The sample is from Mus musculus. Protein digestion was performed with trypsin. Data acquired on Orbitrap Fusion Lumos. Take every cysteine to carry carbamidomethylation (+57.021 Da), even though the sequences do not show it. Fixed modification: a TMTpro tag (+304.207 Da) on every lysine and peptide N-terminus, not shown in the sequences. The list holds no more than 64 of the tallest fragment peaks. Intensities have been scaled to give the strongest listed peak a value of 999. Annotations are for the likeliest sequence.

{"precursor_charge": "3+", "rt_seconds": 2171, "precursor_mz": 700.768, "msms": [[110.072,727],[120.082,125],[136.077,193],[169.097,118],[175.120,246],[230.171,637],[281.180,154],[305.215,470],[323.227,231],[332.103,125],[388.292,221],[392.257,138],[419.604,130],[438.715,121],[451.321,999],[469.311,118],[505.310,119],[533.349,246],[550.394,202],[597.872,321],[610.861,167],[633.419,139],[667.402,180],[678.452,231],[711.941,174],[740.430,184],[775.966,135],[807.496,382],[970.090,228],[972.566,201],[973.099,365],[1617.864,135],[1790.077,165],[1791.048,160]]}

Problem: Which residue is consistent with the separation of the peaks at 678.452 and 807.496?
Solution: The gap comes to 129.044. The residue that fits is glutamate (E), residue mass 129.043.

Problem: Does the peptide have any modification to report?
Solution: No, none.

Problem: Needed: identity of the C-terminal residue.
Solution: K, lysine.

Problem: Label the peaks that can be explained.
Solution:
y1: 451.321
y2: 550.394
y4: 678.452
y5: 807.496
b3 2+: 469.311
b4 2+: 533.349
b5 2+: 597.872
b8 2+: 740.430
b9 2+: 775.966
whole tag: 305.215

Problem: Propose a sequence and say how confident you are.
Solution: SKLQEVEGAVK
Posterior probability: 99%

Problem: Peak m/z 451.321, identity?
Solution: The peak at m/z 451.321 is assigned to y1, which represents the last residue (K), charge 1+.

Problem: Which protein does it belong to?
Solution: Myosin-11 (Myh11, O08638), residues 1799 to 1809.

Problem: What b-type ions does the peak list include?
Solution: b3, b4, b5, b8 and b9.

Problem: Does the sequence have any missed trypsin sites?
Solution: Yes, 1: after K2.